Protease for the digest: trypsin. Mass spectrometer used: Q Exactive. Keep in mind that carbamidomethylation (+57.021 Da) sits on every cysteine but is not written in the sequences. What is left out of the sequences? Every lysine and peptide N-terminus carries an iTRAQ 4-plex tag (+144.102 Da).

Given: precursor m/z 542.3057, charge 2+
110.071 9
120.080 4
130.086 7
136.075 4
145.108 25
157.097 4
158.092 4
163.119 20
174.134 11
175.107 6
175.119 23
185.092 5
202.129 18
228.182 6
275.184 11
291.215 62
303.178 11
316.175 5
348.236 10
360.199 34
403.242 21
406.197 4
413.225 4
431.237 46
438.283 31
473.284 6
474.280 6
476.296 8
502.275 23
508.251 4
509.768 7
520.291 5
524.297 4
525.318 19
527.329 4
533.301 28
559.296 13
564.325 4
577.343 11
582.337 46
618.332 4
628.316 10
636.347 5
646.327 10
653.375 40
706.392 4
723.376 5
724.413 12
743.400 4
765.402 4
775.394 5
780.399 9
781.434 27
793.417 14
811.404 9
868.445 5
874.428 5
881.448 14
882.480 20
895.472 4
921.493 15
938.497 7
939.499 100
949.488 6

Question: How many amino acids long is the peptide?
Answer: It has 9 residues.

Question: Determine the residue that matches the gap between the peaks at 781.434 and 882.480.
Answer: The peaks are 101.046 apart, matching threonine (T) with residue mass 101.048.

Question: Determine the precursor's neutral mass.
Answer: 1082.597 Da = 2 × (m/z − 1.00728).

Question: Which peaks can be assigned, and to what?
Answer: 291.215 y1, 438.283 y2, 525.318 y3, 582.337 y4, 653.375 y5, 724.413 y6, 781.434 y7, 882.480 y8, 202.129 b1, 303.178 b2, 360.199 b3, 431.237 b4, 502.275 b5, 559.296 b6, 646.327 b7, 564.325 y4-H2O, 636.347 y5-NH3, 413.225 b4-H2O, 628.316 b7-H2O, 174.134 a1, 275.184 a2, 403.242 a4, 474.280 a5, 618.332 a7, 533.301 precursor-H2O^2+, 120.080 immonium F, 145.108 whole tag

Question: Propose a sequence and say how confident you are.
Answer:
- GTGAAGSFK (0.99)

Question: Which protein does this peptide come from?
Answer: Histone H1.1 (H1-1, P43275), residues 100 to 108.

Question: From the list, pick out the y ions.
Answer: y1, y2, y3, y4, y5, y6, y7 and y8.